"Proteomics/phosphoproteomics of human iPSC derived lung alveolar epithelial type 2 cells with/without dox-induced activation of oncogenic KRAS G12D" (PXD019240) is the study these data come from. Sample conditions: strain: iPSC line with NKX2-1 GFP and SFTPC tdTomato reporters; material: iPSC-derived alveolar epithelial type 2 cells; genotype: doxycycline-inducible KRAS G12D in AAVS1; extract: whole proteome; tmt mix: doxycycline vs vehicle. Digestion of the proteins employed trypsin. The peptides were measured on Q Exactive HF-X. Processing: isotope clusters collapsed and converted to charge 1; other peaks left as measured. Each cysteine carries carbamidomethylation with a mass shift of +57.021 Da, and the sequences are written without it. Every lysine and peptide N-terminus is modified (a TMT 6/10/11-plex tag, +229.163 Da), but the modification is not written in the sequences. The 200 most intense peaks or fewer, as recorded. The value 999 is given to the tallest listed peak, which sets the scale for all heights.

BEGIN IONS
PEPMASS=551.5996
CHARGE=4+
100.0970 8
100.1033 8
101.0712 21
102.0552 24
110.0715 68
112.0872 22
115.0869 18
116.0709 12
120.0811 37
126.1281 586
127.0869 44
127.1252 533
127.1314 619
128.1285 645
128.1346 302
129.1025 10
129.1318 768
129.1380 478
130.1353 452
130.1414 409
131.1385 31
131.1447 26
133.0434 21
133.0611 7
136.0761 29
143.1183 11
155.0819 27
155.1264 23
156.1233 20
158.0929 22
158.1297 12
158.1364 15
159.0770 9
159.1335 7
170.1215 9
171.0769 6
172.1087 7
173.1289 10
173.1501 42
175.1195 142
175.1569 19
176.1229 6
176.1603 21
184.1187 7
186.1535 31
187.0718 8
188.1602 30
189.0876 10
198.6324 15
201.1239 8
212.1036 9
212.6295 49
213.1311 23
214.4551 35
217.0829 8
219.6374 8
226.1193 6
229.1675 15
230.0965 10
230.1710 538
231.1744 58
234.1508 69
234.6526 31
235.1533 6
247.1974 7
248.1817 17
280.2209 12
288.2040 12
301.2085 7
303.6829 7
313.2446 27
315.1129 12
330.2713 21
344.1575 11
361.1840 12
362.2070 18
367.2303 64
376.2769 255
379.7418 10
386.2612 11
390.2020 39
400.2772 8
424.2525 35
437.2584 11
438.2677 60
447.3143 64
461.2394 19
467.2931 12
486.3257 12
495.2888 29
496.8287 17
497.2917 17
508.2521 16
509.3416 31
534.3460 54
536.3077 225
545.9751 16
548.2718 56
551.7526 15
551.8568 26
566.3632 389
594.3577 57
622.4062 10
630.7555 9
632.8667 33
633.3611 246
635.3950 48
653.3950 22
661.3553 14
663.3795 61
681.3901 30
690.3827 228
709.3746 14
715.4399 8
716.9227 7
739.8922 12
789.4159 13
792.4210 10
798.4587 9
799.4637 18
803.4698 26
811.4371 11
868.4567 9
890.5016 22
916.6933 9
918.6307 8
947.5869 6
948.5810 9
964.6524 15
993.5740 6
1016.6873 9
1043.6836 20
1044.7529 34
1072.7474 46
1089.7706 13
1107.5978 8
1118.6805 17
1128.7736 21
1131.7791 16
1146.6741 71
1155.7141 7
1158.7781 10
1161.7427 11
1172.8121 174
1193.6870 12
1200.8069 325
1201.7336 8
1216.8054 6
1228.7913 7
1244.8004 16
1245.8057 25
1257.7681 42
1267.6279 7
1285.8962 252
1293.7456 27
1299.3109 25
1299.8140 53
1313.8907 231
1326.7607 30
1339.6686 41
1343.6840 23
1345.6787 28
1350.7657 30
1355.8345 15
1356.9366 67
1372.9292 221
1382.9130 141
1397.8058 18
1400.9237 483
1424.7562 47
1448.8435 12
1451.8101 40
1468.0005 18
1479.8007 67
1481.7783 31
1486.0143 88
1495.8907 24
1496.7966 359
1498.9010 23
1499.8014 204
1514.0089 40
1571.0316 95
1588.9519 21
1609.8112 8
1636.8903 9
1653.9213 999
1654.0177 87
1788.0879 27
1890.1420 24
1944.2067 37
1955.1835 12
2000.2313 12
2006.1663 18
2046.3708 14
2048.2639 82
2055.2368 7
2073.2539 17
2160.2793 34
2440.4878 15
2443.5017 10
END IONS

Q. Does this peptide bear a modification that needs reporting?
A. No modification to report.

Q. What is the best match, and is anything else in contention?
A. KKQQLSIGPCK, probability 0.99

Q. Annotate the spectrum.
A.
y1+: 376.2769
y2+: 536.3077
y3+: 633.3611
y4+: 690.3827
y5+: 803.4698
y6+: 890.5016
b3+: 1072.7474
b4+: 1200.8069
b5+: 1313.8907
b6+: 1400.9237
b7+: 1514.0089
b8+: 1571.0316
b6-H2O+: 1382.9130
a2+: 916.6933
a3+: 1044.7529
a4+: 1172.8121
a5+: 1285.8962
a6+: 1372.9292
a7+: 1486.0143
int GPC: 315.1129
Q immonium: 101.0712
C(cam) immonium: 133.0434
intact tag: 230.1710
reporter ion: 126.1281
reporter ion: 127.1252
reporter ion: 127.1314
reporter ion: 128.1285
reporter ion: 128.1346
reporter ion: 129.1318
reporter ion: 129.1380
reporter ion: 130.1353
reporter ion: 130.1414
reporter ion: 131.1385
reporter ion: 131.1447
intact tag M+1: 231.1744

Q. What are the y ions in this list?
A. y1, y2, y3, y4, y5 and y6.